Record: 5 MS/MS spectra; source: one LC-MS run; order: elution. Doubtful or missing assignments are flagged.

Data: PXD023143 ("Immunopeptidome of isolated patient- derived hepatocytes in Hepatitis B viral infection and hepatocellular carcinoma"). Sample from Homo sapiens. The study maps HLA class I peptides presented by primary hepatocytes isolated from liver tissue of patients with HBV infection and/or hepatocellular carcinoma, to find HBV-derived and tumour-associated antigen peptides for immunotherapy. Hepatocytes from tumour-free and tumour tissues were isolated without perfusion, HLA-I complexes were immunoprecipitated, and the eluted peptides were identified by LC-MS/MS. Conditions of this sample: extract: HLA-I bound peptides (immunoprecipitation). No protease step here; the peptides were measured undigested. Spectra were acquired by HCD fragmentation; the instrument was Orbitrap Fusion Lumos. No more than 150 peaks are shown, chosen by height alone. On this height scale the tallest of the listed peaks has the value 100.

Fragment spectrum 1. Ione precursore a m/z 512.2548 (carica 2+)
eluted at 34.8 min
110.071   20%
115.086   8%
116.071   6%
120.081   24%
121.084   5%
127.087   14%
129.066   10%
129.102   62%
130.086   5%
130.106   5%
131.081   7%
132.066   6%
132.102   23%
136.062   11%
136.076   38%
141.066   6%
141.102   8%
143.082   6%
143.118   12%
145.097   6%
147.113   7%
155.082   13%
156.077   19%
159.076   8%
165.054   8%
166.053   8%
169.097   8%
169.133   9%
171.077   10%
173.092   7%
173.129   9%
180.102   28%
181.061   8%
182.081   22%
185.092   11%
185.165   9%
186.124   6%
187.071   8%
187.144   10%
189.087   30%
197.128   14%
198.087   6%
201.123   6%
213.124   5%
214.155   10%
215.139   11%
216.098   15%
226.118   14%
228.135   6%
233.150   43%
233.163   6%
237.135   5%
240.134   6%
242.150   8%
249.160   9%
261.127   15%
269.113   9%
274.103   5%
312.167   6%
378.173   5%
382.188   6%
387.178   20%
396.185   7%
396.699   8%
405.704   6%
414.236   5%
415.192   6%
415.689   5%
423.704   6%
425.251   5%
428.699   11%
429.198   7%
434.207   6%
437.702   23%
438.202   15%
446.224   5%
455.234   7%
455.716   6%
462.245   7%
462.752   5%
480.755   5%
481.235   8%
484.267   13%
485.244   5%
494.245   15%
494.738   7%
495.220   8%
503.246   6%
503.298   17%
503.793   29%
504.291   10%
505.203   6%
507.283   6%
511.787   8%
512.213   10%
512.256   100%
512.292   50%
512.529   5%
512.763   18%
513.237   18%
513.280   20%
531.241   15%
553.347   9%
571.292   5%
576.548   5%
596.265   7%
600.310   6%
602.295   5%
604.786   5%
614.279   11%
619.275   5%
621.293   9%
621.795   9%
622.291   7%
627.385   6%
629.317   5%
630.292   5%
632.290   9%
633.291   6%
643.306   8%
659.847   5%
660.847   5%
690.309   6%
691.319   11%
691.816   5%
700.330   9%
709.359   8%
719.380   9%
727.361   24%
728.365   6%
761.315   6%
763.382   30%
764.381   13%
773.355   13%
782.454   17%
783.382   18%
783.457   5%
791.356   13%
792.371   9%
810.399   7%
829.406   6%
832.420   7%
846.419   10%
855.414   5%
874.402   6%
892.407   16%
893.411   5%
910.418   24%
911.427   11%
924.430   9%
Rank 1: LM(+15.99)KEDGTTL (75%)
Neutral mass: 1022.495 Da
Identified fragments: 132.102 (y1); 197.128 (b2-CH4SO); 215.139 (y2-H2O); 233.150 (y2); 261.127 (b2); 274.103 (int. DGT); 387.178 (b7-H2O++); 396.185 (b7++); 437.702 (b8-H2O++); 438.202 (b8-H2O++ isotope); 455.716 (y8++); 503.246 (p-H2O++); 512.256 (p++); 512.763 (p++ isotope); 690.309 (b6); 727.361 (b7-CH4SO); 728.365 (b7-CH4SO isotope); 763.382 (y7); 764.381 (y7 isotope); 773.355 (b7-H2O); 791.356 (b7); 846.419 (y8-CH4SO); 874.402 (b8-H2O); 892.407 (b8); 893.411 (b8 isotope); 910.418 (y8); 911.427 (y8 isotope)

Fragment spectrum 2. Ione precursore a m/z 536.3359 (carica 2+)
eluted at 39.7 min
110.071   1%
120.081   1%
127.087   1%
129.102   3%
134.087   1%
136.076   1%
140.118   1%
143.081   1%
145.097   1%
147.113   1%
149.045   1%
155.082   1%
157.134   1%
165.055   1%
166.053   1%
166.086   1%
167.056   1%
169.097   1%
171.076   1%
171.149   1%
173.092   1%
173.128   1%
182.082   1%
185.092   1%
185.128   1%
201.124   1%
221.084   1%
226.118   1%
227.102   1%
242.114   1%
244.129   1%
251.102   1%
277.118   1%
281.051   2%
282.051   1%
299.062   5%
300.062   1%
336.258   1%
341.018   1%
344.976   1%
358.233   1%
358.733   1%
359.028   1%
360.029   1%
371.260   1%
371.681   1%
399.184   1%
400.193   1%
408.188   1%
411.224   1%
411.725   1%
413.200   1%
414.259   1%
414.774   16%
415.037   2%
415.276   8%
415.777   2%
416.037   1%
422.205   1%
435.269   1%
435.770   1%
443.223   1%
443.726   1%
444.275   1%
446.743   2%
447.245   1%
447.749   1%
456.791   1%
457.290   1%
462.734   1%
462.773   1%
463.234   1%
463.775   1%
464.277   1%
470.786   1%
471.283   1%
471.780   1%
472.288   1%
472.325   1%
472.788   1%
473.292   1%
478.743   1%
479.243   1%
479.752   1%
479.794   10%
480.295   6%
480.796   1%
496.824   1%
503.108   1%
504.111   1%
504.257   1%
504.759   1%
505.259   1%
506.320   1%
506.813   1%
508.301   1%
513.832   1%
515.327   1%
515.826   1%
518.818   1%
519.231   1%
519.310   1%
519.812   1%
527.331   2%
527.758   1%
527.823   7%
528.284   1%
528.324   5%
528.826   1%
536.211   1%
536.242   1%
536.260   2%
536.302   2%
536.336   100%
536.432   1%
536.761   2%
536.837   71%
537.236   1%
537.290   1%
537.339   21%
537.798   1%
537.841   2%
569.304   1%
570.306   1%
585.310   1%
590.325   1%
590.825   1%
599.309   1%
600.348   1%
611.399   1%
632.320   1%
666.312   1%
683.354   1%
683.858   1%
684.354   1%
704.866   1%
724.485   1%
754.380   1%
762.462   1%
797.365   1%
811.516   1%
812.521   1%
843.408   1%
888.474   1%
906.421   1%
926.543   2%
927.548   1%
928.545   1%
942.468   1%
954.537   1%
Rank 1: KDSIRIRAL (98%)
Theoretical neutral mass: 1070.6560 Da; Explained intensity: 74%; Bond coverage: 6 of 8; Protein match: Protein unc-45 homolog A (UNC45A, Q9H3U1); Neutral mass: 1070.657 Da
Identified fragments: 185.128 (y2-H2O); 226.118 (b2-H2O); 227.102 (b2-NH3); 244.129 (b2); 371.260 (y6++); 414.774 (y7++); 415.276 (y7++ isotope); 415.777 (y7++ 2nd isotope); 435.269 (b7++); 435.770 (b7++ isotope); 463.775 (y8-NH3++); 464.277 (y8-NH3++ isotope); 470.786 (b8++); 472.288 (y8++); 472.325 (y4); 472.788 (y8++ isotope); 473.292 (y8++ 2nd isotope); 527.331 (p-H2O++); 527.823 (p-NH3++); 528.324 (p-NH3++ isotope); 528.826 (p-NH3++ 2nd isotope); 536.336 (p++); 536.837 (p++ isotope); 537.339 (p++ 2nd isotope); 537.841 (p++ 3rd isotope); 600.348 (b5); 611.399 (y5-NH3); 724.485 (y6-NH3); 811.516 (y7-NH3); 812.521 (y7-NH3 isotope); 926.543 (y8-NH3); 927.548 (y8-NH3 isotope); 928.545 (y8-NH3 2nd isotope)

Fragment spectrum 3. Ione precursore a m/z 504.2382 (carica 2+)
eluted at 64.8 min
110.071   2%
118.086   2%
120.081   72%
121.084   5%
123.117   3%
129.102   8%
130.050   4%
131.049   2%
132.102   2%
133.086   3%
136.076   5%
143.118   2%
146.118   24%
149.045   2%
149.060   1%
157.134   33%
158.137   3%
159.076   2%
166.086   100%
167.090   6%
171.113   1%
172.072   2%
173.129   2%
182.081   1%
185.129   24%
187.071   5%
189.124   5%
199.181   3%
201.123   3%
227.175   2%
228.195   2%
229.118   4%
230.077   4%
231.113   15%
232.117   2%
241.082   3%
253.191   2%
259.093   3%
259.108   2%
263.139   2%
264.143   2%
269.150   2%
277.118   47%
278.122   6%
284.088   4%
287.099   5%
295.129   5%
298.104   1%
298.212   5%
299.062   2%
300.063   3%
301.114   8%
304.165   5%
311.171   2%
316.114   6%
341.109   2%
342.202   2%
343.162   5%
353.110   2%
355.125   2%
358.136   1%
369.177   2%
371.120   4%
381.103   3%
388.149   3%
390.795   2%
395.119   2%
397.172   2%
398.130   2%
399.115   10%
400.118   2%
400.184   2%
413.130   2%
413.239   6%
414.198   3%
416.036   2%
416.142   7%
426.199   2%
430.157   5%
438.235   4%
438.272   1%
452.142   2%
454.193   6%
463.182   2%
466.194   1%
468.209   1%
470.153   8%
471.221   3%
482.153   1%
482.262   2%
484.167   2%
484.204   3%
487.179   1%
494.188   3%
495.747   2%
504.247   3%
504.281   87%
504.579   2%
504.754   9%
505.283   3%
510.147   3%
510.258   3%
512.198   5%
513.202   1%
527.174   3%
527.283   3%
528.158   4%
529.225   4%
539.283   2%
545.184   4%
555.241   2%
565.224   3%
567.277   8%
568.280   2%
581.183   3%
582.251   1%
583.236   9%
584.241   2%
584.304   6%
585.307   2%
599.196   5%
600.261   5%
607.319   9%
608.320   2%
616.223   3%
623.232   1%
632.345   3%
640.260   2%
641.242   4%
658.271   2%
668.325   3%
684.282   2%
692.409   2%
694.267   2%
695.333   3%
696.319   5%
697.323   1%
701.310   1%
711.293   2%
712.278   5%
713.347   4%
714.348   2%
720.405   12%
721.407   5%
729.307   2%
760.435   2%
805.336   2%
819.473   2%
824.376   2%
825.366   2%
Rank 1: ALIDNGEEF (95%)
Theoretical neutral mass: 1006.4607 Da; Explained intensity: 50%; Bond coverage: 7 of 8; Protein match: Cytochrome P450 2C8 (CYP2C8, P10632); Neutral mass: 1006.462 Da
Identified fragments: 120.081 (immonium F); 121.084 (immonium F isotope); 157.134 (a2); 158.137 (a2 isotope); 159.076 (int. GE-CO); 166.086 (y1); 167.090 (y1 isotope); 172.072 (int. NG); 185.129 (b2); 187.071 (int. GE); 199.181 (int. LI-CO); 201.123 (int. ID-CO); 227.175 (int. LI); 229.118 (int. ID); 230.077 (int. DN); 241.082 (int. EE-H2O); 259.093 (int. EE); 277.118 (y2-H2O); 278.122 (y2-H2O isotope); 287.099 (int. DNG); 295.129 (y2); 298.104 (int. GEE-H2O); 298.212 (b3); 301.114 (int. NGE); 316.114 (int. GEE); 342.202 (int. LID); 343.162 (int. IDN); 400.184 (int. IDNG); 413.239 (b4); 416.142 (int. DNGE); 430.157 (int. NGEE); 463.182 (y4-H2O); 510.258 (b5-NH3); 527.283 (b5); 567.277 (b6-NH3); 568.280 (b6-NH3 isotope); 584.304 (b6); 585.307 (b6 isotope); 695.333 (b7-H2O); 696.319 (b7-NH3); 697.323 (b7-NH3 isotope); 713.347 (b7); 714.348 (b7 isotope); 805.336 (y7-H2O); 824.376 (b8-H2O); 825.366 (b8-NH3)

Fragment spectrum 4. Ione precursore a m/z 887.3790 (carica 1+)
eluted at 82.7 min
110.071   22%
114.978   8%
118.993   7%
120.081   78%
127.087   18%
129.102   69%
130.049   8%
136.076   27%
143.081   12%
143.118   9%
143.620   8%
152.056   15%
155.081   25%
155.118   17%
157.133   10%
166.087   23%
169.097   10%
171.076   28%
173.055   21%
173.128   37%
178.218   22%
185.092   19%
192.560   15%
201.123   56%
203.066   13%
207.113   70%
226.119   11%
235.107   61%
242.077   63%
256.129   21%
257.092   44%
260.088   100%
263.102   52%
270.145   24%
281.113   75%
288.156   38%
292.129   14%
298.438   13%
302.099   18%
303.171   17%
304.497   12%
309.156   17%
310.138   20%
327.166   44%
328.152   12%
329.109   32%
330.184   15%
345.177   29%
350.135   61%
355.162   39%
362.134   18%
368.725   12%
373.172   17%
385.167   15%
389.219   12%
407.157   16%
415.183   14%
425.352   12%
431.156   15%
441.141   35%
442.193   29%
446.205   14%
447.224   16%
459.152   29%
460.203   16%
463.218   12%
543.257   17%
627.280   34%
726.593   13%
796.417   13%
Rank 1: GDSLSFDF (90%)
Theoretical neutral mass: 886.3709 Da; Explained intensity: 33%; Bond coverage: 6 of 7; Protein match: Merlin (NF2, P35240); Neutral mass: 886.372 Da
Identified fragments: 120.081 (immonium F); 166.087 (y1); 173.055 (b2); 260.088 (b3); 263.102 (y2-H2O); 270.145 (int. SLS-H2O); 281.113 (y2); 288.156 (int. SLS); 345.177 (a4); 350.135 (int. SFD); 355.162 (b4-H2O); 373.172 (b4); 442.193 (b5-H2O); 460.203 (b5); 463.218 (int. LSFD)

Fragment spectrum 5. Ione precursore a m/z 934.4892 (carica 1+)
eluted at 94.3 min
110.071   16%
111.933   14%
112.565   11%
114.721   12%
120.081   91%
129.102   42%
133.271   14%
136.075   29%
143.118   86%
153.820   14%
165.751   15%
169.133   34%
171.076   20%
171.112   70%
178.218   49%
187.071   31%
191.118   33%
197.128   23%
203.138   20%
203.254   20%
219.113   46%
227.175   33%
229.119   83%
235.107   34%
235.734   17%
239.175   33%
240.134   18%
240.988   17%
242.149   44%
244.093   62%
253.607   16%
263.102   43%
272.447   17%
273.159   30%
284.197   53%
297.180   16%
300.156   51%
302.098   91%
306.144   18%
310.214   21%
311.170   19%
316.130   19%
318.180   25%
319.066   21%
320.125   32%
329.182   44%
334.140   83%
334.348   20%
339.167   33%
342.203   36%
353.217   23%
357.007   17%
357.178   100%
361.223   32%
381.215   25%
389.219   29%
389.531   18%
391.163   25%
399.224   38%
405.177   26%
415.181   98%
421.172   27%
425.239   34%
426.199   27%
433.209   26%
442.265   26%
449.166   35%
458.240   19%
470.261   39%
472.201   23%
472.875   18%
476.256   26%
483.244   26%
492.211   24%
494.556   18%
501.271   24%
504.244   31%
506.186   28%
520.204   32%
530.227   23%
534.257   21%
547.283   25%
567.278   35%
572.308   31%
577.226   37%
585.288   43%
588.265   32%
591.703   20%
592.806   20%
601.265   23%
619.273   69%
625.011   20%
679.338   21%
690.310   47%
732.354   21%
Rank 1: GLLDADFAL (90%)
Theoretical neutral mass: 933.4807 Da; Explained intensity: 17%; Bond coverage: 6 of 8; Protein match: Prolow-density lipoprotein receptor-related protein 1 (LRP1, Q07954); Neutral mass: 933.482 Da
Identified fragments: 120.081 (immonium F); 143.118 (a2); 171.112 (b2); 203.138 (y2); 284.197 (b3); 381.215 (b4-H2O); 399.224 (b4); 442.265 (a5); 470.261 (b5); 567.278 (b6-H2O); 585.288 (b6); 732.354 (b7)